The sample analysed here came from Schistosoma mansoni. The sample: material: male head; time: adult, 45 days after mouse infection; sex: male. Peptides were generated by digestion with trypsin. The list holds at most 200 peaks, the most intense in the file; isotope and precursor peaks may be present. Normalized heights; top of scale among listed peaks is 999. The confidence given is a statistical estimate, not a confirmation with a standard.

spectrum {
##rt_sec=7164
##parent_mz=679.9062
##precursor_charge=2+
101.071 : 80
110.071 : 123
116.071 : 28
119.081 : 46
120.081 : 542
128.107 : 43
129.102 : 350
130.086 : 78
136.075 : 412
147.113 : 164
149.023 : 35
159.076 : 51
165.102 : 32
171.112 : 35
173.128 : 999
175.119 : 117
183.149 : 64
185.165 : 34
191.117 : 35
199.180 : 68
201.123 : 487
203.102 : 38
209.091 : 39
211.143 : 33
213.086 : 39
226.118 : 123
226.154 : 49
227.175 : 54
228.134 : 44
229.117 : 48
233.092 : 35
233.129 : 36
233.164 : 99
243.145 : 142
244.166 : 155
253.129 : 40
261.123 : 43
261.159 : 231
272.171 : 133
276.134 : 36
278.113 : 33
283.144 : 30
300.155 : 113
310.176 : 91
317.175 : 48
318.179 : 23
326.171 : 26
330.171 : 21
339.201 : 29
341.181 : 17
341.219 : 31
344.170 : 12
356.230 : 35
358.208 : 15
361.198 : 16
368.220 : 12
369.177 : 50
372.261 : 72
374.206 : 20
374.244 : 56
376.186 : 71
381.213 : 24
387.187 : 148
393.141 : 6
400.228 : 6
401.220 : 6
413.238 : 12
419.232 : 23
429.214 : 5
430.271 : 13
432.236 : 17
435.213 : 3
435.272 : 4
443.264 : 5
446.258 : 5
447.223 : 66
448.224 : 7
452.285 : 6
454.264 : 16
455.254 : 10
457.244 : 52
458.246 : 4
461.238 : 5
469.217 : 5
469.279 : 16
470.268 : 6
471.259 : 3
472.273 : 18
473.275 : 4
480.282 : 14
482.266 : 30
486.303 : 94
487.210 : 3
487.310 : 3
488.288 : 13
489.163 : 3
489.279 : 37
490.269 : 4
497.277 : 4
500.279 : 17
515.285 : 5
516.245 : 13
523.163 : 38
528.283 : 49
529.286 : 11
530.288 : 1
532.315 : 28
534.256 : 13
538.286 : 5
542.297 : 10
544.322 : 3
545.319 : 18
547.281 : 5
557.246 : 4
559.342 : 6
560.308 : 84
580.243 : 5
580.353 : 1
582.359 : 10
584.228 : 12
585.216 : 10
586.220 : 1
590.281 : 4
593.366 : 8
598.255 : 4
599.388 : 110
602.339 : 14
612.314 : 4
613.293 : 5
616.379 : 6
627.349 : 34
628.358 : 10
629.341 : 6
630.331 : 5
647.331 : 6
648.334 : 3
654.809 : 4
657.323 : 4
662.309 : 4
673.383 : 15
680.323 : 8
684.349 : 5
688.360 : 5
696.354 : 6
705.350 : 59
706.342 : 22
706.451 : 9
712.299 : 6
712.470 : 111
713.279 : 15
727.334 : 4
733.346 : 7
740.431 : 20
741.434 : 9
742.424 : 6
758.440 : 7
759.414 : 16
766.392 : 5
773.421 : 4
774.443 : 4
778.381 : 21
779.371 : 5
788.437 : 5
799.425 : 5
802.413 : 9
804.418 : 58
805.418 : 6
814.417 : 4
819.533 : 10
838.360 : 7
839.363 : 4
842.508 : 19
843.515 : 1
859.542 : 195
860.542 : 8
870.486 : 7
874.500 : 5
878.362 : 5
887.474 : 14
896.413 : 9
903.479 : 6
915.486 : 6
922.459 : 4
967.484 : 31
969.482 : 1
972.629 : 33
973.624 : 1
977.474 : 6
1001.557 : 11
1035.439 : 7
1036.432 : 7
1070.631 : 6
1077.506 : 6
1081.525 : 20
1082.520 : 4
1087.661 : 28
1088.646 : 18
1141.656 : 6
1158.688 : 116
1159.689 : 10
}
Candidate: SIADIFLINKPK 99%
Mods: none; Molecular formula: C64H107N15O17; Precursor error: +0.7 ppm; Cleavages seen: 10 of 11
Ion assignments: 147.11: y_1 | 244.17: y_2 | 372.26: y_3 | 486.30: y_4 | 599.39: y_5 | 712.47: y_6 | 859.54: y_7 | 430.27: y_7(2+) | 972.63: y_8 | 1087.66: y_9 | 1158.69: y_10 | 201.12: b_2 | 387.19: b_4 | 129.10: y_1-H2O | 130.09: y_1-NH3 | 226.15: y_2-H2O | 469.28: y_4-NH3 | 582.36: y_5-NH3 | 842.51: y_7-NH3 | 1070.63: y_9-NH3 | 1141.66: y_10-NH3 | 369.18: b_4-H2O | 482.27: b_5-H2O | 173.13: a_2 | 199.18: LI-CO internal | 227.18: LI internal | 228.13: IN internal | 229.12: DI internal | 233.16: IF-CO internal | 243.15: NK internal | 261.16: IF internal | 300.16: IAD internal | 341.22: LIN internal | 356.23: INK internal | 374.24: IFL internal | 376.19: DIF internal | 413.24: IADI internal | 447.22: ADIF internal | 488.29: FLIN internal | 120.08: Imm-F | 448.22: ADIF internal+i | 487.31: y_4+i | 843.52: y_7-NH3+i | 860.54: y_7+i | 973.62: y_8+i | 1159.69: y_10+i